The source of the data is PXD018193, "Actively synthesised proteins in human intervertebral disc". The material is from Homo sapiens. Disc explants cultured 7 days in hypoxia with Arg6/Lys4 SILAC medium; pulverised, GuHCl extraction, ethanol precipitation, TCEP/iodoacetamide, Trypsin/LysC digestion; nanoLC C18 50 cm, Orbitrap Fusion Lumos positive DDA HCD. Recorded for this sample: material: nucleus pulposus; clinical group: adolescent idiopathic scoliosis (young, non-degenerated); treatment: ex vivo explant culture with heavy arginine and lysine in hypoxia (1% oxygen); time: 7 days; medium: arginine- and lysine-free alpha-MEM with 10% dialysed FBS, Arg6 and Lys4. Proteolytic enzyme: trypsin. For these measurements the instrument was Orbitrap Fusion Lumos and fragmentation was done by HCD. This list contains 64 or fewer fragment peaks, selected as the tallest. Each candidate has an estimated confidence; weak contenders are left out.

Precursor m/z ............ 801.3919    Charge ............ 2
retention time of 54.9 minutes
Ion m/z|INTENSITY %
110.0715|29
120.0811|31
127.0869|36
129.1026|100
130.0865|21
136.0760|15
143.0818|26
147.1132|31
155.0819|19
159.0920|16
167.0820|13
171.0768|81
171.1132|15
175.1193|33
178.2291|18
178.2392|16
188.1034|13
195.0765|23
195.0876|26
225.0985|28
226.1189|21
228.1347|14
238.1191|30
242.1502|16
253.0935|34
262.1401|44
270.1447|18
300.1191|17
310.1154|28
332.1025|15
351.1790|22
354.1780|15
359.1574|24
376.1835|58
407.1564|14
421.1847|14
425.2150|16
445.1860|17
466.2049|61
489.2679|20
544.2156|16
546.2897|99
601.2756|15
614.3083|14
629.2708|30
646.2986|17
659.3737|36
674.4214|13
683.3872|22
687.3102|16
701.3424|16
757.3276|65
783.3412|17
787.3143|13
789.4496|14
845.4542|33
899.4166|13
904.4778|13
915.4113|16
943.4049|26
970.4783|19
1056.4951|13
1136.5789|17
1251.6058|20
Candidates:
- [Carbamidomethyl]-VGHDYQWIGLNDK | low, 55%
- VGH[Carbamidomethyl]DYQWIGLNDK | very low, 20%
These differ only in where the modification sits.
Neutral mass: 1600.769 Da
Ion assignments, assuming the first: 110.0715 is imm H | 129.1026 is a1 | 130.0865 is y1-NH3 | 136.0760 is imm Y | 147.1132 is y1 | 159.0920 is imm W | 171.1132 is internal IG | 195.0876 is internal GH | 225.0985 is internal HD-CO | 228.1347 is internal LN | 253.0935 is internal HD | 262.1401 is y2 | 310.1154 is internal GHD | 351.1790 is b3 | 359.1574 is y3-NH3 | 376.1835 is y3 | 407.1564 is internal DYQ | 466.2049 is b4 | 489.2679 is y4 | 544.2156 is internal HDYQ | 546.2897 is y5 | 601.2756 is a5 | 629.2708 is b5 | 659.3737 is y6 | 757.3276 is b6 | 845.4542 is y7 | 915.4113 is a7 | 943.4049 is b7 | 1056.4951 is b8 | 1136.5789 is y9 | 1251.6058 is y10